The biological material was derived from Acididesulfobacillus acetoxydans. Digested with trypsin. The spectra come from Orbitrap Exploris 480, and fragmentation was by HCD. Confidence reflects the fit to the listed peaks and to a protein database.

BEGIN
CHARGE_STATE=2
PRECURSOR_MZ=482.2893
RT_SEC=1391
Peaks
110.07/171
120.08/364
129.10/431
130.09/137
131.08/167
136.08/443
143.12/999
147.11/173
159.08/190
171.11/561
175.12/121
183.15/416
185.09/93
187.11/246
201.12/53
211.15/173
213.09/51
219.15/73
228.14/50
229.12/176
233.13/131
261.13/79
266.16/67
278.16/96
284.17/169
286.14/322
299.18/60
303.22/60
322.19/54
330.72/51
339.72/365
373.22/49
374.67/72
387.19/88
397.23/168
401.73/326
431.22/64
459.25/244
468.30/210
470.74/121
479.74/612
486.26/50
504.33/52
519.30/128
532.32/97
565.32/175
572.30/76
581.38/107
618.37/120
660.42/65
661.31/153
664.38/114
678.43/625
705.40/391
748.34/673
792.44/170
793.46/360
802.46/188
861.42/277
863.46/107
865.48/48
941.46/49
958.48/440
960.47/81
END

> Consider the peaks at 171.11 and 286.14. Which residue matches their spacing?
The step is 115.03; aspartate (D) has residue mass 115.03 and matches it.

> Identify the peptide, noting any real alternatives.
GLDPIALHK (confidence 99%)

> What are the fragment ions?
immonium H at 110.07, y1-H2O at 129.10, y1-NH3 at 130.09, a2 at 143.12, y1 at 147.11, b2 at 171.11, y2 at 284.17, b3 at 286.14, internal ALH at 322.19, y6^2+ at 339.72, y7^2+ at 397.23, y4 at 468.30, internal PIALH at 532.32, y5 at 581.38, y6 at 678.43, y7 at 793.46

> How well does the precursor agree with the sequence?
The calculated value is m/z 482.2847, and the resulting error is +9.5 ppm.